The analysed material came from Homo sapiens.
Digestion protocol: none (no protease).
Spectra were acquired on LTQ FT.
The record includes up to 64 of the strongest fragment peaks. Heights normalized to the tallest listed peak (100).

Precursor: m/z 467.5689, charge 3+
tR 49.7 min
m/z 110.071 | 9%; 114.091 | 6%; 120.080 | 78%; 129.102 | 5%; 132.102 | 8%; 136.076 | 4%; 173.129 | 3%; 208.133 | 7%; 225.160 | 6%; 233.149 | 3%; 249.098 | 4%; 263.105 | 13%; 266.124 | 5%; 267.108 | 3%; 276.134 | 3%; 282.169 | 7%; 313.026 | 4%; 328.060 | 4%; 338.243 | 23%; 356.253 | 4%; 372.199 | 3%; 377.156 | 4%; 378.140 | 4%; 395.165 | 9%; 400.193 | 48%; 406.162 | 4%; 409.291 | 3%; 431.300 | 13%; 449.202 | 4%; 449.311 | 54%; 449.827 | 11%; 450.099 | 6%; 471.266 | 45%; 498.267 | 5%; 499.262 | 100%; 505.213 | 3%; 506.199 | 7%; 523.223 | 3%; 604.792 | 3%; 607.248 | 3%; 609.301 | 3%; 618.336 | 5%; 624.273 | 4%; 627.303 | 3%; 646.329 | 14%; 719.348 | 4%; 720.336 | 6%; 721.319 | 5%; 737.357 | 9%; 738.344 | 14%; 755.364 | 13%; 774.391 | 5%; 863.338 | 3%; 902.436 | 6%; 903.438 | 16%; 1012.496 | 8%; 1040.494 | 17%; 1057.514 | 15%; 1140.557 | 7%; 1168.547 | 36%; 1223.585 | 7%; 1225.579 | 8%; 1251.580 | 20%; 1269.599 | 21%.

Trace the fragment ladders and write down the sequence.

At charge 3+, a precursor m/z of 467.5689 gives a neutral mass of 1399.685 Da.

y ladder (C-terminus first), start = water + proton (19.018):
y1 132.102: +113.084 = L/I
y2 233.149: +101.047 = T
y4 498.267: +265.118 = perhaps H + Q (order unknown)
y5 627.303: +129.036 = E
y6 755.364: +128.061 = Q
y7 902.436: +147.072 = F
Beyond the last y ion, up to the whole peptide (MH+): 498.26 = a gap that this step does not resolve

The b series is read from the N-terminus and starts from a proton (1.007):
b 400.193: +399.186 = a gap that this step does not resolve
b 499.262: +99.069 = V
b 646.329: +147.067 = F
b 774.391: +128.062 = Q
b 903.438: +129.047 = E
b 1040.494: +137.056 = H
b 1168.547: +128.053 = Q
b 1269.599: +101.052 = T
Gap from the last b ion to MH+ - H2O: 113.08 = L/I

From these steps alone: <gap 399.186>VFQEHQTL. Mass does not tell L from I, so L stands for either.

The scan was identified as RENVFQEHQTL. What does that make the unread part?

The gap of 399.186 is REN, calculated 399.187.
Whole peptide: calculated 1399.684 Da, measured 1399.685.

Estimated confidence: 99%
Fragment ions: y_1 at 132.102; y_2 at 233.149; y_4 at 498.267; y_5 at 627.303; y_6 at 755.364; y_7 at 902.436; b_3 at 400.193; b_4 at 499.262; b_5 at 646.329; b_6 at 774.391; b_7 at 903.438; b_8 at 1040.494; b_9 at 1168.547; b_10 at 1269.599; y_1-H2O at 114.091; y_5-H2O at 609.301; y_6-H2O at 737.357; y_6-NH3 at 738.344; b_10-H2O at 1251.580; a_3 at 372.199; a_4 at 471.266; a_5 at 618.336; a_8 at 1012.496; a_9 at 1140.557; EH-H2O internal at 249.098; HQ internal at 266.124; EH internal at 267.108; FQ internal at 276.134; QEH-H2O internal at 377.156; QEH internal at 395.165; QEHQ internal at 523.223; immonium H at 110.071; immonium F at 120.080